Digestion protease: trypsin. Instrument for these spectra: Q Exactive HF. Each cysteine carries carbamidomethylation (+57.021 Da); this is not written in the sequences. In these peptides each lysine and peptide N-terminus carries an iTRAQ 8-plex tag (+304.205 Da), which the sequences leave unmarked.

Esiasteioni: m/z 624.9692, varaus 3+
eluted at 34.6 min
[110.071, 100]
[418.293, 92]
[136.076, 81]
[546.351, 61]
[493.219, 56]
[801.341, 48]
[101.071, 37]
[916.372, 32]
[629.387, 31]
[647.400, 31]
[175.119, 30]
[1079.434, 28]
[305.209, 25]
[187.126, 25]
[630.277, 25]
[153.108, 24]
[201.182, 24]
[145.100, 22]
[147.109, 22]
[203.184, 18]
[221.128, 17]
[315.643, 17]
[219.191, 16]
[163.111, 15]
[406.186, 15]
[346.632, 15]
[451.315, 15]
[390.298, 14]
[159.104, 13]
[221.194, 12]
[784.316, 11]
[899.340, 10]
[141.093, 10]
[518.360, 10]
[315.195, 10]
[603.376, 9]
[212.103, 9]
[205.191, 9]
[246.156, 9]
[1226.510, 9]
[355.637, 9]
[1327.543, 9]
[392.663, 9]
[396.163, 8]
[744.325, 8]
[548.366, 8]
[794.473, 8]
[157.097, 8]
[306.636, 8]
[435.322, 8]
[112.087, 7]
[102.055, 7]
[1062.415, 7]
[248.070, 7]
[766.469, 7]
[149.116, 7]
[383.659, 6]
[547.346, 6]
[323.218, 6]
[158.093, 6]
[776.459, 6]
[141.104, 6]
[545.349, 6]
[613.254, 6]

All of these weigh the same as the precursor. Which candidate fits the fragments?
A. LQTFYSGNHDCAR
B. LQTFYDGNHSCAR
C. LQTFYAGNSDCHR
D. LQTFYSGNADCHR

The answer is B, LQTFYDGNHSCAR. Compare the matched b and y ions: 11 for A, 16 for B, 9 for C and 9 for D.

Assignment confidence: almost certain, 99%
Marked peaks:
m/z 101.071: immonium Q
m/z 110.071: immonium H
m/z 112.087: immonium R-NH3
m/z 136.076: immonium Y
m/z 158.093: y1-NH3
m/z 175.119: y1
m/z 246.156: y2
m/z 248.070: internal-SC
m/z 306.636: y5-H2O++
m/z 315.643: y5++
m/z 390.298: a1
m/z 392.663: y7-NH3++
m/z 396.163: internal-GNHS
m/z 406.186: y3
m/z 418.293: b1
m/z 493.219: y4
m/z 518.360: a2
m/z 546.351: b2
m/z 613.254: y5-NH3
m/z 629.387: b3-H2O
m/z 630.277: y5
m/z 647.400: b3
m/z 744.325: y6
m/z 776.459: b4-H2O
m/z 784.316: y7-NH3
m/z 794.473: b4
m/z 801.341: y7
m/z 899.340: y8-NH3
m/z 916.372: y8
m/z 1062.415: y9-NH3
m/z 1079.434: y9
m/z 1226.510: y10
m/z 1327.543: y11